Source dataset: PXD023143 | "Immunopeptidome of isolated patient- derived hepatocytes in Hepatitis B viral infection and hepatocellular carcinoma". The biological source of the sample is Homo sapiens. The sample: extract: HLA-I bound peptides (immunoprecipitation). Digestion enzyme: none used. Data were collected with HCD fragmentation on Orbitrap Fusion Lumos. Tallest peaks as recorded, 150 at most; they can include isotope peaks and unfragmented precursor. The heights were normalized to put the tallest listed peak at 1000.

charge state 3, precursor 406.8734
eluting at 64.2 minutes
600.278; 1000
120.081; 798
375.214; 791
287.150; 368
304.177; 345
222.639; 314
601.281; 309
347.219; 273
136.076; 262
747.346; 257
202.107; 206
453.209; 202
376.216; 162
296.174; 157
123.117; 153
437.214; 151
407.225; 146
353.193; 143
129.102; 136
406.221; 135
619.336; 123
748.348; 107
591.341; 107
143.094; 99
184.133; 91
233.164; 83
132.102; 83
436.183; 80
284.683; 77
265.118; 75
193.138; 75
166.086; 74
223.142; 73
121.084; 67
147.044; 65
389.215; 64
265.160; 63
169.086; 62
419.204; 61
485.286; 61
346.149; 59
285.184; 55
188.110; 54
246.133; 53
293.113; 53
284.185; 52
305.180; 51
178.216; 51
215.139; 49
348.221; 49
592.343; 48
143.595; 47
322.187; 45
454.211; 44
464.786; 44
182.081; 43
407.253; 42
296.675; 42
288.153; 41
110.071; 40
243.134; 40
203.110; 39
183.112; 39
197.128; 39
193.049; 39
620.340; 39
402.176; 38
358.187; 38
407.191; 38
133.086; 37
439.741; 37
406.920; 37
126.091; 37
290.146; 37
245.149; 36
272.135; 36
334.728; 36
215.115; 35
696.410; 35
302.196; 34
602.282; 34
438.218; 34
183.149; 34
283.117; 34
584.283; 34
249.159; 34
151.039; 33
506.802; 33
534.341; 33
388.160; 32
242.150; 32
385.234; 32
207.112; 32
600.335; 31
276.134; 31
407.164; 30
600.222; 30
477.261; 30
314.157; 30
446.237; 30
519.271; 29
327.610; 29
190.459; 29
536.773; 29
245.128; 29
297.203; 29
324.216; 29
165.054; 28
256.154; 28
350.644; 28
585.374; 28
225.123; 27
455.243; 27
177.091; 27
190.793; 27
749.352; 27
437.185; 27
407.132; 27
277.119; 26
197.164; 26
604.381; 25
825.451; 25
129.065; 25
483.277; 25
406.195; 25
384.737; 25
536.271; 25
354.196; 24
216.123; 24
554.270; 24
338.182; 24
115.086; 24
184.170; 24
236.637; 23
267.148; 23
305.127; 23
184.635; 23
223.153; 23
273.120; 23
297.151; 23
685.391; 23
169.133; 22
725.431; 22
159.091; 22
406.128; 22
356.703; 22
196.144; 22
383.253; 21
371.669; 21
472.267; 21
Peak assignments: 182.08 is y1 +Y; 453.21 is y3 +RD; 600.28 is y4 +F; 747.35 is y5 +F; 536.27 is y8^2 +RAP; 304.18 is b2 +FR; 375.21 is b3 +A; 188.11 is b3^2; 472.27 is b4 +P; 236.64 is b4^2; 619.34 is b5 +F; 519.27 is b8^2 +FRD; 436.18 is y3-NH3; 287.15 is b2-NH3; 358.19 is b3-NH3; 455.24 is b4-NH3; 347.22 is a3; 591.34 is a5; 245.13 is internal PF; 272.14 is internal RD; 419.20 is internal FRD; 120.08 is imm. F; 136.08 is imm. Y; 121.08 is imm. F 13C; 288.15 is b2-NH3 13C; 305.18 is b2 13C; 348.22 is a3 13C; 376.22 is b3 13C; 437.19 is y3-NH3 13C; 454.21 is y3 13C; 536.77 is y8^2 13C; 592.34 is a5 13C; 601.28 is y4 13C; 602.28 is y4 13C2; 620.34 is b5 13C; 748.35 is y5 13C; 749.35 is y5 13C2
Possible sequences:
* FRAPFFRDY - 99%
Mods: none
Calculated mass: 1217.5982 Da
Mass error: +0.2 ppm
Source protein: 2-acylglycerol O-acyltransferase 2 (MOGAT2, Q3SYC2)
Residues: 146-154
Organism: Homo sapiens